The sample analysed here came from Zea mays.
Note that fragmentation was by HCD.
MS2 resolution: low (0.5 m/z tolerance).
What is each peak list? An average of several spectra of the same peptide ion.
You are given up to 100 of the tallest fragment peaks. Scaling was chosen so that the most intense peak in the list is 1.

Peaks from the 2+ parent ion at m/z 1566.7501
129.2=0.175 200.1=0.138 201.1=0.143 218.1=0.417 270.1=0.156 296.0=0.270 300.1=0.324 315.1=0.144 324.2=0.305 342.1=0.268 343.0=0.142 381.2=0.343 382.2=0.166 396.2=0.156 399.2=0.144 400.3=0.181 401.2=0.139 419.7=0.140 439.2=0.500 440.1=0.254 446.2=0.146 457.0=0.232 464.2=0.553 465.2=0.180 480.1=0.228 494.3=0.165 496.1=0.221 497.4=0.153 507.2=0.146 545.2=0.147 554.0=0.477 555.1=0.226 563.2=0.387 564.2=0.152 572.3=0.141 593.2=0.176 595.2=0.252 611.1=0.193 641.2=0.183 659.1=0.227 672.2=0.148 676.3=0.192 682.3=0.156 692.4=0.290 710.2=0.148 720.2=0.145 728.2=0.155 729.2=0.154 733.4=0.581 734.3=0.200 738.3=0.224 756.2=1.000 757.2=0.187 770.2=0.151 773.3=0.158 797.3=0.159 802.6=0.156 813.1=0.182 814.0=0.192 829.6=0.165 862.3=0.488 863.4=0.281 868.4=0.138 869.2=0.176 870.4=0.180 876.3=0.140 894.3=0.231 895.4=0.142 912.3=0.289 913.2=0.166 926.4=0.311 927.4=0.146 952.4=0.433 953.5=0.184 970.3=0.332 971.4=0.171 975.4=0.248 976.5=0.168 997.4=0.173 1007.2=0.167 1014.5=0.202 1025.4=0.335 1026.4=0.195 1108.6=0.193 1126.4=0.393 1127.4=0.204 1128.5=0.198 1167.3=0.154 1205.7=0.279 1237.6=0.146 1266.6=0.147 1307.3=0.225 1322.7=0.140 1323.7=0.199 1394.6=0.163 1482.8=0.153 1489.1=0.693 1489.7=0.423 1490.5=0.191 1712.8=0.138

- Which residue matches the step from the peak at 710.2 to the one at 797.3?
  The gap comes to 87.1. The residue that fits is serine (S), residue mass 87.0.

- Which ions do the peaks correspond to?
  218.1 [y_2 +AK]; 464.2 [y_4 +MD]; 563.2 [y_5 +V]; 676.3 [y_6 +L]; 733.4 [y_7 +G]; 862.3 [y_8 +E]; 975.4 [y_9 +I]; 1394.6 [y_13]; 1489.1 [y_28 2+]; 480.1 [b_5]; 595.2 [b_6 +D]; 710.2 [b_7 +D]; 797.3 [b_8 +S]; 912.3 [b_9 +D]; 1025.4 [b_10 +I]; 1126.4 [b_11 +T]; 200.1 [y_2-H2O]; 201.1 [y_2-NH3]; 315.1 [y_3-H2O]; 545.2 [y_5-H2O]; 894.3 [b_9-H2O]; 682.3 [a_7]; 997.4 [a_10]; 465.2 [y_4 iso1]; 564.2 [y_5 iso1]; 734.3 [y_7 iso1]; 863.4 [y_8 iso1]; 895.4 [b_9-H2O iso1]; 913.2 [b_9 iso1]; 976.5 [y_9 iso1]; 1026.4 [b_10 iso1]; 1127.4 [b_11 iso1]

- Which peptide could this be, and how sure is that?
  VGPPEDDSDITPVVTESSANFIEGLVMDAK, 99%

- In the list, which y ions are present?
  y2, y4, y5, y6, y7, y8, y9, y13 and y28.